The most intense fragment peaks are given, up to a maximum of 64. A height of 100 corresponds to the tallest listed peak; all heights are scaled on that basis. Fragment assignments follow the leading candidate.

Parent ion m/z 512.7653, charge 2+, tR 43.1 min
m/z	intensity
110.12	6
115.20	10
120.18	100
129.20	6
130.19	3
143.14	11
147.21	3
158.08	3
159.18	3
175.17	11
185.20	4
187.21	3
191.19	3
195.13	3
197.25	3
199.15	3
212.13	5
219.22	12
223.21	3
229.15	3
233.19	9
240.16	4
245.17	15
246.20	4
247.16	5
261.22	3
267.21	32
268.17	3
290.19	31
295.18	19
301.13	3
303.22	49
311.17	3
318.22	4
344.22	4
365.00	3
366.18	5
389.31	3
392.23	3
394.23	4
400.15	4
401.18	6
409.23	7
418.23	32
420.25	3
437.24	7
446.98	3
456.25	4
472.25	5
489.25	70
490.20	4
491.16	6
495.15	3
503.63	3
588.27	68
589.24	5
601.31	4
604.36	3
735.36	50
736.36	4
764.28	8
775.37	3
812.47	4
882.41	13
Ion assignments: 120.18 immonium F; 489.25 y5; 588.27 y6; 735.36 y7; 303.22 y3; 418.23 y4; 290.19 b3; 245.17 y5++; 882.41 y8; 175.17 y1; 143.14 b2; 115.20 a2; 409.23 a4; 437.24 b4; 401.18 y4-NH3; 472.25 y5-NH3; 246.20 y2; 736.36 y7 isotope; 490.20 y5 isotope; 158.08 y1-NH3; 229.15 y2-NH3
Shortlist:
1. AAFFVAN[+0.9840]GAR, confident
Modifications: deamidation on N7
Molecular formula: C47H69N13O13
Theoretical neutral mass: 1023.5138 Da
Error: +2.2 ppm
Share of listed intensity explained: 70%
Backbone bonds with an ion: 8 of 9
Observed mass: 1023.516 Da

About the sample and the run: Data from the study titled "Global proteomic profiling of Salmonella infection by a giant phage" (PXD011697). The material is from Salmonella phage SPN3US. Sample details: material: cells; medium: M9CA medium with glucose. Enzymatic digestion was performed using trypsin. Recorded on Orbitrap Fusion Lumos. Low-resolution MS/MS; allow 0.5 m/z on fragment masses.